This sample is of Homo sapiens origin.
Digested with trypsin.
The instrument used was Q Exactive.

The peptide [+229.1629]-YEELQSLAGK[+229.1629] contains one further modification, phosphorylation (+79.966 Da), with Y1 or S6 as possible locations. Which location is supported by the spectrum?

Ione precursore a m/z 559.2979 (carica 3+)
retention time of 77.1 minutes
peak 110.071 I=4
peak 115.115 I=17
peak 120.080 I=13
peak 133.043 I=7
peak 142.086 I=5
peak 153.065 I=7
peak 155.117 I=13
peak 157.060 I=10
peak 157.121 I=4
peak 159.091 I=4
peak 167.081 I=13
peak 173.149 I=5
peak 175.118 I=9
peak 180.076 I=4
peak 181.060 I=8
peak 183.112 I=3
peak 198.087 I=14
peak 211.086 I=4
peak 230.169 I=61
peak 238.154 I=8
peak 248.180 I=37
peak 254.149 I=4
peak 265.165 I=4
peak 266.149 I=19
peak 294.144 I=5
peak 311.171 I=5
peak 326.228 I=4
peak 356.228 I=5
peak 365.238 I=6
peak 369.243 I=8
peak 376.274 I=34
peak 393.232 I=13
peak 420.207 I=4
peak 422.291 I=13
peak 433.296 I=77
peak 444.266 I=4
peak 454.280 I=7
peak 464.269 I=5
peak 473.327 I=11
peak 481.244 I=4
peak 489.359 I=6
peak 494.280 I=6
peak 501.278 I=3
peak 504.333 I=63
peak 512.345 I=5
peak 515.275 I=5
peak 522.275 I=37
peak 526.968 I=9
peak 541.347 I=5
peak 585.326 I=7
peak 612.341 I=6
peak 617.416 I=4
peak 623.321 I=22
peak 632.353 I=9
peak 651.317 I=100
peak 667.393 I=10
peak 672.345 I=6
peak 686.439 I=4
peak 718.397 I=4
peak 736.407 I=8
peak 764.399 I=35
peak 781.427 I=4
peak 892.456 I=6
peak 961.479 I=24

The location is S6: [+229.1629]-YEELQS[+79.9663]LAGK[+229.1629]. The ions b2 at 522.275, b3 at 651.317 and b4 at 764.399 fit S6 and not Y1.

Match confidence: 99%
Interpreted peaks: 230.17 intact tag; 365.24 a1; 376.27 y1; 393.23 b1; 433.30 y2; 494.28 a2; 504.33 y3; 522.28 b2; 617.42 y4; 623.32 a3; 651.32 b3; 686.44 y5-H3PO4; 736.41 a4; 764.40 b4; 892.46 b5; 961.48 b6-H3PO4